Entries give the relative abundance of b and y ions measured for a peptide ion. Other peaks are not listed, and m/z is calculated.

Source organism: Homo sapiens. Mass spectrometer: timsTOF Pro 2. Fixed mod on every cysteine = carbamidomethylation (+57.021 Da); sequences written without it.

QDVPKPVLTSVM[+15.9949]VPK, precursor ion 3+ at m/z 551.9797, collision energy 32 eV
mass=244.093, height=73 [b2]
mass=244.166, height=78 [y2]
mass=490.269, height=54 [y4]
mass=543.815, height=79 [y10 2+]
mass=589.338, height=94 [y5]
mass=607.862, height=73 [y11 2+]
mass=676.370, height=100 [y6]
mass=705.923, height=90 [y13 2+]
mass=754.413, height=53 [b14 2+]
mass=763.437, height=78 [y14 2+]
mass=764.430, height=27 [b7]
mass=777.417, height=74 [y7]
mass=877.514, height=50 [b8]
mass=890.502, height=50 [y8]
mass=989.570, height=81 [y9]
mass=1065.594, height=19 [b10]
mass=1086.623, height=45 [y10]

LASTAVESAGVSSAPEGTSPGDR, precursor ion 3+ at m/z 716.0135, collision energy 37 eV
mass=272.160, height=53 [b3]
mass=347.167, height=35 [y3]
mass=444.220, height=70 [y4]
mass=458.212, height=89 [y9 2+]
mass=493.731, height=32 [y10 2+]
mass=531.252, height=30 [y5]
mass=543.314, height=21 [b6]
mass=632.300, height=20 [y6]
mass=672.356, height=46 [b7]
mass=689.321, height=39 [y7]
mass=759.388, height=36 [b8]
mass=802.363, height=100 [y17 2+]
mass=818.364, height=44 [y8]
mass=830.425, height=22 [b9]
mass=887.416, height=38 [y19 2+]
mass=887.447, height=34 [b10]
mass=915.417, height=22 [y9]
mass=986.515, height=34 [b11]
mass=1073.547, height=32 [b12]
mass=1160.518, height=37 [y12]

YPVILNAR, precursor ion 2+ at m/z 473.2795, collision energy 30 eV
mass=360.192, height=31 [b3]
mass=360.199, height=35 [y3]
mass=473.276, height=100 [b4]
mass=473.283, height=9 [y4]
mass=586.360, height=28 [b5]
mass=586.367, height=21 [y5]
mass=685.436, height=25 [y6]
mass=782.488, height=24 [y7]

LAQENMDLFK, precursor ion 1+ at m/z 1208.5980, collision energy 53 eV
mass=294.181, height=28 [y2]
mass=522.292, height=100 [y4]
mass=653.333, height=16 [y5]
mass=687.313, height=25 [b6]
mass=767.376, height=19 [y6]
mass=802.340, height=8 [b7]
mass=896.418, height=16 [y7]
mass=915.424, height=37 [b8]
mass=1062.492, height=25 [b9]
mass=1095.514, height=36 [y9]

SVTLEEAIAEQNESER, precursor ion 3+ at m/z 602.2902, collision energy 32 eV
mass=381.672, height=27 [y6 2+]
mass=391.194, height=78 [y3]
mass=401.239, height=78 [b4]
mass=520.236, height=74 [y4]
mass=530.282, height=41 [b5]
mass=538.254, height=44 [y9 2+]
mass=634.279, height=100 [y5]
mass=659.325, height=33 [b6]
mass=730.362, height=31 [b7]
mass=759.358, height=88 [y13 2+]
mass=762.338, height=86 [y6]
mass=843.446, height=45 [b8]
mass=891.380, height=34 [y7]
mass=914.483, height=47 [b9]
mass=962.417, height=58 [y8]
mass=1146.539, height=62 [y10]
mass=1275.581, height=38 [y11]
mass=1404.624, height=37 [y12]

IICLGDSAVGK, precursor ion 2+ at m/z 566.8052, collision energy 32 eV
mass=227.175, height=24 [b2]
mass=374.240, height=20 [y4]
mass=387.206, height=31 [b3]
mass=461.272, height=34 [y5]
mass=500.290, height=22 [b4]
mass=576.299, height=25 [y6]
mass=633.320, height=100 [y7]
mass=746.404, height=66 [y8]
mass=906.435, height=79 [y9]
mass=986.498, height=10 [b10]
mass=1019.519, height=33 [y10]

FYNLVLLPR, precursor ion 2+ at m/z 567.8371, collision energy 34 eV
mass=272.172, height=36 [y2]
mass=311.139, height=43 [b2]
mass=385.256, height=25 [y3]
mass=425.182, height=32 [b3]
mass=498.340, height=100 [y4]
mass=538.266, height=54 [b4]
mass=597.408, height=68 [y5]
mass=710.492, height=86 [y6]
mass=824.535, height=75 [y7]
mass=987.599, height=27 [y8]

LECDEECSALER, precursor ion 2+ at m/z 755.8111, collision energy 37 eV
mass=243.134, height=83 [b2]
mass=304.162, height=48 [y2]
mass=403.165, height=84 [b3]
mass=417.246, height=58 [y3]
mass=488.283, height=73 [y4]
mass=518.192, height=50 [b4]
mass=575.315, height=100 [y5]
mass=647.234, height=12 [b5]
mass=735.345, height=87 [y6]
mass=776.277, height=63 [b6]
mass=864.388, height=57 [y7]
mass=936.307, height=66 [b7]
mass=993.431, height=29 [y8]
mass=1108.458, height=61 [y9]
mass=1268.488, height=45 [y10]
mass=1336.503, height=39 [b11]